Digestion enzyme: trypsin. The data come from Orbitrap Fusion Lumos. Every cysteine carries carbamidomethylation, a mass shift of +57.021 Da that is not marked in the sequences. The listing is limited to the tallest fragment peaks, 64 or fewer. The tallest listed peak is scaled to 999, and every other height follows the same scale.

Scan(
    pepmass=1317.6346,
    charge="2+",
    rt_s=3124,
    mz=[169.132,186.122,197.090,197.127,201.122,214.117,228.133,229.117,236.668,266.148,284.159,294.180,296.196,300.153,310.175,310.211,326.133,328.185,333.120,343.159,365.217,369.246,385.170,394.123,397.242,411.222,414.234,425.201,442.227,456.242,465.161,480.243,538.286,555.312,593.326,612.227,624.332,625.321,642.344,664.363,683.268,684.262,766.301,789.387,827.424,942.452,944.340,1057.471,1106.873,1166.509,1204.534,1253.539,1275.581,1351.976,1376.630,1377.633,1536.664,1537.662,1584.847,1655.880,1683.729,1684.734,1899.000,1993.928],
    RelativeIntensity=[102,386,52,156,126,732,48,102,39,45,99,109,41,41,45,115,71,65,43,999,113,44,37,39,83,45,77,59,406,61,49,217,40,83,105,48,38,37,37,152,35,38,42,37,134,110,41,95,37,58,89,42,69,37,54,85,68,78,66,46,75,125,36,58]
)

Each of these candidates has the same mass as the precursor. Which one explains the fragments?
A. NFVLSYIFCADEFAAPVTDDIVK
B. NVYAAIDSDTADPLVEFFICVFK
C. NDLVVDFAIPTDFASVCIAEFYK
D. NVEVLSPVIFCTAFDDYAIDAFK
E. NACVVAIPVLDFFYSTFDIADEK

The answer is NVEVLSPVIFCTAFDDYAIDAFK, option D. Matching the b and y ions to the spectrum gives 0 for A, 2 for B, 3 for C, 17 for D and 0 for E.

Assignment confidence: 99%
Assignments: internal PV-28 at 169.132, a2 at 186.122, b2-17 at 197.090, internal PV at 197.127, internal LS at 201.122, b2 at 214.117, internal VE at 229.117, internal SPV-18 at 266.148, internal SPV at 284.159, y2 at 294.180, internal AID at 300.153, internal VEV-18 at 310.175, internal PVI at 310.211, b3-17 at 326.133, internal VEV at 328.185, internal CTA at 333.120, b3 at 343.159, y3 at 365.217, internal DDY at 394.123, internal VLSP at 397.242, a4 at 414.234, b4-17 at 425.201, b4 at 442.227, internal DDYA at 465.161, y4 at 480.243, b5-17 at 538.286, b5 at 555.312, y5 at 593.326, b6-18 at 624.332, b6-17 at 625.321, b6 at 642.344, y6 at 664.363, y7 at 827.424, y8 at 942.452, y9 at 1057.471, y11 at 1275.581, y12 at 1376.630, y12 isotope at 1377.633, y13 at 1536.664, y13 isotope at 1537.662, y14 at 1683.729, y14 isotope at 1684.734